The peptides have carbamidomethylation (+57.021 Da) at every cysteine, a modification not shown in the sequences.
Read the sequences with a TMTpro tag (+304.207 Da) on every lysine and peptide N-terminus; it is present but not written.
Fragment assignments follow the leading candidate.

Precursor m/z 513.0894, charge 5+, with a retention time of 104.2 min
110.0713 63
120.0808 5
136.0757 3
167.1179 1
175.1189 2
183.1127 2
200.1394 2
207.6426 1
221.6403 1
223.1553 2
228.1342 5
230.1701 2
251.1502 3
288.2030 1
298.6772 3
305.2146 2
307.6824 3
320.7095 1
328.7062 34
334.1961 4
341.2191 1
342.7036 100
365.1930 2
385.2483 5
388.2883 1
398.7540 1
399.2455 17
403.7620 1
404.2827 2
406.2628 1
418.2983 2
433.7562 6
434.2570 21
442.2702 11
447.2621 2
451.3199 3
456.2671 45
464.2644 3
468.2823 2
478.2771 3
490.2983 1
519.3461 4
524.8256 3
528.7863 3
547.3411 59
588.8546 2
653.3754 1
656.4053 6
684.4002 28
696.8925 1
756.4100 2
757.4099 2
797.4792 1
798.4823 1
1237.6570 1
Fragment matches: 175.1189 -> y1 +R | 403.7620 -> y4²⁺ +QAK | 468.2823 -> y5²⁺ +E | 524.8256 -> y6²⁺ +L | 588.8546 -> y7²⁺ +Q | 653.3754 -> y8²⁺ +E | 696.8925 -> y9²⁺ +S | 442.2702 -> b1 +H | 221.6403 -> b1²⁺ | 307.6824 -> b3²⁺ +AT | 798.4823 -> b5 +AL | 464.2644 -> b6²⁺ +E | 528.7863 -> b7²⁺ +E | 298.6772 -> b3-H2O²⁺ | 334.1961 -> b4-H2O²⁺ | 110.0713 -> imm H | 305.2146 -> tag ion
Putative peptide: HATALEELSEQLEQAKR 99%
Modifications: only the fixed ones
Share of listed intensity explained: 22%
Bond coverage: 12 of 16
Protein match: Myosin-10 (MYH10, P35580)
Protein positions: 1201-1217
Species: Homo sapiens
Stretches of unproven order: A2-T3, A4-L5, Q14-K16

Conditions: Species sampled: Homo sapiens. For digestion, trypsin was used. Instrument: Orbitrap Exploris 480 (fragmentation by HCD).